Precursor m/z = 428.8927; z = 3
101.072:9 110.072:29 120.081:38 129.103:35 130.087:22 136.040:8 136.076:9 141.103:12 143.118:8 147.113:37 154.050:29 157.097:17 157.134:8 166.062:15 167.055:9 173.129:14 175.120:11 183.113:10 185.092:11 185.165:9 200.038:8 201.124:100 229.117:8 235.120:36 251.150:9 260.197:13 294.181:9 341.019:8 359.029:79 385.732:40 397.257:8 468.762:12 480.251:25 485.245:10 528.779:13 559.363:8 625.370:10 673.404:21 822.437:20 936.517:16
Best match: DLPHAVQETFK
Confidence: 99%
Modifications: none | Theoretical neutral mass: 1283.6510 Da | Precursor error: +4.1 ppm | Explained intensity: 43% | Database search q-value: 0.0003 | Protein: Retinoblastoma-associated protein (RB1, P06400) | Precursor neutral mass: 1283.656 Da | Order taken from the database: D1-L2, A5-T9
Fragment assignments: 101.072 = imm. Q; 110.072 = imm. H; 120.081 = imm. F; 129.103 = y1-H2O; 130.087 = y1-NH3; 147.113 = y1; 201.124 = a2; 229.117 = b2; 294.181 = y2; 480.251 = y8^2; 528.779 = y9^2; 822.437 = y7

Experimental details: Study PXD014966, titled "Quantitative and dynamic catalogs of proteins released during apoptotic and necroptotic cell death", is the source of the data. The sample was taken from Homo sapiens. Sample details: treatment: vehicle (DMSO); time: 7 h; method: label-free. Cleaved with trypsin. Fragment ions were generated by HCD.